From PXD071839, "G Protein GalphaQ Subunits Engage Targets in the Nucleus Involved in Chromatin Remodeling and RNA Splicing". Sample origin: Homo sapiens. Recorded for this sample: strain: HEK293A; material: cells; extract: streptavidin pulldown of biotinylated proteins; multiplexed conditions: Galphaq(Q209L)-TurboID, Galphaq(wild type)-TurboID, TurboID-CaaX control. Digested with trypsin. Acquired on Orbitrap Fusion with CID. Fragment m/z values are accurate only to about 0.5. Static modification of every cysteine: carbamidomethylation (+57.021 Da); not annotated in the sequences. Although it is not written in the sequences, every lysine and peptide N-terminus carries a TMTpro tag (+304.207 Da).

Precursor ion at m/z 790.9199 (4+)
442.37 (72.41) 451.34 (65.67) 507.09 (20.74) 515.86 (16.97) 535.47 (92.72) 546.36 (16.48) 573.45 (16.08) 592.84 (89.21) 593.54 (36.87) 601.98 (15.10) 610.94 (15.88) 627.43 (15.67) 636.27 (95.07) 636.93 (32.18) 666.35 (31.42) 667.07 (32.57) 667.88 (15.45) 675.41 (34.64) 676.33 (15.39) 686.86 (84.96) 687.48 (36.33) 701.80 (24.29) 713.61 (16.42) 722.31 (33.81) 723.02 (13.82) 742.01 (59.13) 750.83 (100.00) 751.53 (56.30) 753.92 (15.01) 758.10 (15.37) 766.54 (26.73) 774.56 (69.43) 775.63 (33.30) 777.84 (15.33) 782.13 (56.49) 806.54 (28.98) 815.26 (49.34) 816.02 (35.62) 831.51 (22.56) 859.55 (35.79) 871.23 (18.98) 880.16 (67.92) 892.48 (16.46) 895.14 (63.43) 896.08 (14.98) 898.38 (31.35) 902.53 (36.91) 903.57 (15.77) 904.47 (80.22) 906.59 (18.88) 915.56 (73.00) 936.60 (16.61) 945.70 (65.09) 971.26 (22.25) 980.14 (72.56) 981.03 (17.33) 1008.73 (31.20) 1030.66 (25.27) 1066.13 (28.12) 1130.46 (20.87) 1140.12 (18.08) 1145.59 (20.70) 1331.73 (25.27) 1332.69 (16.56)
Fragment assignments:
- 451.34: y1+
- 507.09: y3++
- 535.47: y4++
- 880.16: y11++
- 915.56: y12++
- 610.94: y12+++
- 980.14: y13++
- 1008.73: y14++
- 753.92: y16+++
- 546.36: b3+
- 675.41: b4+
- 774.56: b5+
- 902.53: b6+
- 1030.66: b7+
- 1145.59: b8+
- 1331.73: b10+
- 701.80: b11++
- 766.54: b12++
- 859.55: b14++
- 895.14: b15++
- 945.70: b16++
- 906.59: y12-H2O++
- 971.26: y13-H2O++
- 936.60: b16-H2O++
- 1066.13: y15++ or b19-H2O++
- 1130.46: y16++ or b20-H2O++
- 676.33: b4+ 13C
- 775.63: b5+ 13C
- 903.57: b6+ 13C
- 1332.69: b10+ 13C
Potential peptides: {"GLAEVQQDGEAEEGATSDGEKK": 0.99}
Chemical formula: C114[13C]21H221N29[15N]6O50; Theoretical neutral mass: 3159.6353 Da; Mass error: +4.8 ppm; Matched intensity: 46%; Bonds covered: 16 of 21; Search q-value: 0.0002; Protein: A-kinase anchor protein 12 (AKAP12, Q02952); Protein positions: 582-603; Species: Homo sapiens; Precursor neutral mass: 3159.650 Da; Order not fixed by the main ion series: G1-A3, E13-G14, S17-D18, E20-K21